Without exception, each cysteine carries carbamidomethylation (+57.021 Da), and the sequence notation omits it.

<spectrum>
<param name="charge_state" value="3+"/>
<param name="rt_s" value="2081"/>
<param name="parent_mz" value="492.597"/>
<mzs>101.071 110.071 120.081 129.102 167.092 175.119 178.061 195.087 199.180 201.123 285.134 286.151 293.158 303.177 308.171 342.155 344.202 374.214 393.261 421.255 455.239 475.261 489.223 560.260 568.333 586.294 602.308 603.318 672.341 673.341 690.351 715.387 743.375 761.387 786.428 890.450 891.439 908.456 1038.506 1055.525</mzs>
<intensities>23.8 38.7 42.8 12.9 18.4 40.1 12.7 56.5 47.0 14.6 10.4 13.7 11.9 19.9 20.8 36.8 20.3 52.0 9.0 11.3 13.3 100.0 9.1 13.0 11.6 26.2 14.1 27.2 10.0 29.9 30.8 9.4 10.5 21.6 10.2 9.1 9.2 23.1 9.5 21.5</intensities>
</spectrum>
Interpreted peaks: 175.12 -> y1 +R, 303.18 -> y2 +Q, 374.21 -> y3 +A, 475.26 -> y4 +T, 603.32 -> y5 +Q, 690.35 -> y6 +S, 761.39 -> y7 +A, 908.46 -> y8 +F, 1055.53 -> y9 +F, 421.26 -> b4, 715.39 -> b6 +FF, 786.43 -> b7 +A, 286.15 -> y2-NH3, 586.29 -> y5-NH3, 293.16 -> y5-H2O^2, 672.34 -> y6-H2O, 743.38 -> y7-H2O, 890.45 -> y8-H2O, 1038.51 -> y9-NH3, 673.34 -> y12-NH3^2, 199.18 -> a2, 393.26 -> a4, 167.09 -> int(GH-CO), 195.09 -> int(GH), 285.13 -> int(HF), 308.17 -> int(IGH), 342.16 -> int(GHF), 455.24 -> int(IGHF), 489.22 -> int(GHFF), 101.07 -> imm. Q, 110.07 -> imm. H, 120.08 -> imm. F
Assignment: IIGHFFASQTAQR
Match confidence: near certain
Calculated monoisotopic mass: 1474.7681 Da
Explained intensity: 88%
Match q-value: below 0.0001
Organism: Homo sapiens
Neutral mass: 1474.769 Da
Order not shown by the fragments: I1-H4

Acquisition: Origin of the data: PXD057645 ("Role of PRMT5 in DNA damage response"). The origin of the sample is Homo sapiens. The peptides result from digestion with trypsin. Precursors were fragmented using HCD; instrument: Orbitrap Exploris 240.